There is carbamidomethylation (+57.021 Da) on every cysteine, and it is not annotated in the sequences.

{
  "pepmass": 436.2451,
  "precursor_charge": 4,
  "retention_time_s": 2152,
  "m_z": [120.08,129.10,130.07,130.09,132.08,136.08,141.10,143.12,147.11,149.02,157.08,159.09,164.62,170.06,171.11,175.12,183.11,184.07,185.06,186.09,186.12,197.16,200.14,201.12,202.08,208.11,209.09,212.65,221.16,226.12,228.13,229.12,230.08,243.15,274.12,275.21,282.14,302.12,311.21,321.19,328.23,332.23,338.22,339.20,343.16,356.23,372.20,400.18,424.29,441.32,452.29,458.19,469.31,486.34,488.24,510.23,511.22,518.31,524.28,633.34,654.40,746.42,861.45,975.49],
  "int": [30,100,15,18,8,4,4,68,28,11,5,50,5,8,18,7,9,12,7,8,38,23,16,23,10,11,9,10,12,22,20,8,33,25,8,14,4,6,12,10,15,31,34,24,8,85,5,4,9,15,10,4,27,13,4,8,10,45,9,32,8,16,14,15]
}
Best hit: KNIIQGLNDIDWGKK
Assignment confidence: 0.99
Alternatives: none
Modifications: none
Calculated monoisotopic mass: 1740.9523 Da
Explained intensity: 77%
Bonds covered: 12 of 14
Residues the ladder does not order: K1-N2, Q5-G6
Peaks accounted for:
y1-H2O 129.10
y1-NH3 130.09
int GL-CO 143.12
y1 147.11
W immonium 159.09
int GL 171.11
int QG 186.09
int GK 186.12
int NI-CO 200.14
int DI-CO 201.12
int ND-CO 202.08
b2-NH3 226.12
int NI 228.13
int DI 229.12
int ND 230.08
b2 243.15
int DW-CO 274.12
y2 275.21
int DW 302.12
a3 328.23
y3 332.23
b3-H2O 338.22
b3-NH3 339.20
int LND 343.16
b3 356.23
int WGK 372.20
int GLND 400.18
a4 441.32
b4-NH3 452.29
int NDID 458.19
b4 469.31
y8^2 488.24
y4 518.31
y5 633.34
b6 654.40
y6 746.42
y7 861.45
y8 975.49

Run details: Microbial communities from a methane-fed bioreactor using selenate as the electron acceptor were studied to link community members to methane oxidation and selenate reduction. Metagenomes from biological replicates served as the protein database for metaproteomic detection of expressed proteins. The sample: organism: bioreactor microbial community (Methylocystis, Pseudoxanthomonas, Meiothermus); treatment: methane with selenate as electron acceptor. Protease for the digest: trypsin. Setup: Q Exactive Plus, HCD.